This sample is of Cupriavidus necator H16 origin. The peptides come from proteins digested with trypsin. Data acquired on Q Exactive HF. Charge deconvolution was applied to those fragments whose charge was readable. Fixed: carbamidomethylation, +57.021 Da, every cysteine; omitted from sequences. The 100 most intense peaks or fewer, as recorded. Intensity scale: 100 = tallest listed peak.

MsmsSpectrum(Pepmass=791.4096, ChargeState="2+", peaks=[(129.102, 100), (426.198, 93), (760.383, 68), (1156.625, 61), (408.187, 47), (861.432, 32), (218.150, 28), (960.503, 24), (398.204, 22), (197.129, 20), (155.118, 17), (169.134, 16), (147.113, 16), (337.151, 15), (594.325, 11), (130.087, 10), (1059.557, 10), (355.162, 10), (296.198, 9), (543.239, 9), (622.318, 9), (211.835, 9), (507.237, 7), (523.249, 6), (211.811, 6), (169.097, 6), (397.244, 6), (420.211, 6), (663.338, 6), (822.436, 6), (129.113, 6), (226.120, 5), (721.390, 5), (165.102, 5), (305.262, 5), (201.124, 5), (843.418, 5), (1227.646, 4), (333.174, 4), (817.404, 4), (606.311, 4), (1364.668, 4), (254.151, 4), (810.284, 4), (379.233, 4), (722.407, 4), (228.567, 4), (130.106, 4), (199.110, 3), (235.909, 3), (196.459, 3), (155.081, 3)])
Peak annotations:
  147.113 y1
  218.150 y2
  333.174 y3
  420.211 y4
  507.237 y5
  606.311 y6
  663.338 y7
  760.383 y8
  861.432 y9
  960.503 y10
  1059.557 y11
  1156.625 y12
  1227.646 y13
  355.162 b3
  426.198 b4
  523.249 b5
  622.318 b6
  721.390 b7
  822.436 b8
  1364.668 b14
  129.102 y1-H2O
  130.087 y1-NH3
  201.124 y2-NH3
  843.418 y9-H2O
  337.151 b3-H2O
  408.187 b4-H2O
  398.204 a4
  594.325 a6
  155.081 internal-PG
  169.097 internal-AP
  169.134 internal-PV-CO
  197.129 internal-PV
  199.110 internal-TP
  254.151 internal-PGV
  296.198 internal-PVV
  397.244 internal-PVVT
  543.239 internal-PGVSSD
  130.106 y1-H2O iso1
Candidate: (-17.03)-QDKAPVVTPGVSSDAK
P(correct): 99%
Not ruled out: none in contention
Mods: cyclisation to pyroglutamate on the N-terminus | Mass error: +0.0 ppm | Explained intensity: 90% | Protein: Uncharacterized protein (H16_A1984, Q0KA86) | Location: 43-58 | Species: Cupriavidus necator | Observed mass: 1580.805 Da | Residues the ladder does not order: Q1-K3